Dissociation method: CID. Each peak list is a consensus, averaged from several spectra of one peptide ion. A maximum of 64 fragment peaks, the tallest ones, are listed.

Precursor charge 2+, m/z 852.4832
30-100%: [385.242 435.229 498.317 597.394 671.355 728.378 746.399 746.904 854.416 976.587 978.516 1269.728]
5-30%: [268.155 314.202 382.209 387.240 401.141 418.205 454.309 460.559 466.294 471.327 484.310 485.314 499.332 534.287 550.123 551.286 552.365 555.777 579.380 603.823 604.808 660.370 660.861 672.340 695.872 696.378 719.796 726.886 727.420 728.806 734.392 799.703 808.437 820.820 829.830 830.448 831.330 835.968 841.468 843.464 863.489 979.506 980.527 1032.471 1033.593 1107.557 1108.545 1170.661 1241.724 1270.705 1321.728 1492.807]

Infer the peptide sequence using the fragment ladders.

Precursor record: m/z 852.4832 | charge 2+ | neutral mass 1702.952 Da.

y ions in order from the C-terminus, measured from water plus a proton (19.018):
y(n) 435.229: +416.211 = an unassigned stretch
y(n) 534.287: +99.058 = V
y(n) 671.355: +137.068 = H
y(n) 728.378: +57.023 = G
y(n) 841.468: +113.090 = L/I
y(n) 978.516: +137.048 = H
y(n) 1107.557: +129.041 = E
Step from the final y ion to the whole peptide (MH+): 596.40 = an unassigned stretch

Reading from the N-terminal end, the b series starts at a proton (1.007):
b(n) 314.202: +313.195 = an unassigned stretch
b(n) 385.242: +71.040 = A
b(n) 498.317: +113.075 = L/I
b(n) 597.394: +99.077 = V
b(n) 863.489: +266.095 = a gap, perhaps E + H
b(n) 976.587: +113.098 = L/I
b(n) 1033.593: +57.006 = G
b(n) 1170.661: +137.068 = H
b(n) 1269.728: +99.067 = V
The last b ion falls 416.22 short of MH+ minus water, which corresponds to an unassigned stretch

Result: [313.195]ALVEHLGHV[416.211], incomplete where a mass is shown. L is written for L/I.

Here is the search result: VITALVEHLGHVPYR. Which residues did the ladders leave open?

VIT accounts for the 313.195 gap (calc. 313.200).
PYR accounts for the 416.211 gap (calc. 416.217).
The whole peptide comes to 1702.952 Da, against 1702.952 measured.

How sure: confident
Peaks accounted for:
314.20: b3
385.24: b4
418.21: y3-NH3
435.23: y3
498.32: b5
534.29: y4
579.38: b6-H2O
597.39: b6
603.82: y10²⁺
660.37: y11²⁺
671.36: y5
695.87: y12²⁺
728.38: y6
746.40: y13²⁺
746.90: y13²⁺ isotope
841.47: y7
843.46: prec-H2O²⁺
863.49: b8
976.59: b9
978.52: y8
979.51: y8 isotope
1033.59: b10
1107.56: y9
1108.55: y9 isotope
1170.66: b11
1241.72: a12
1269.73: b12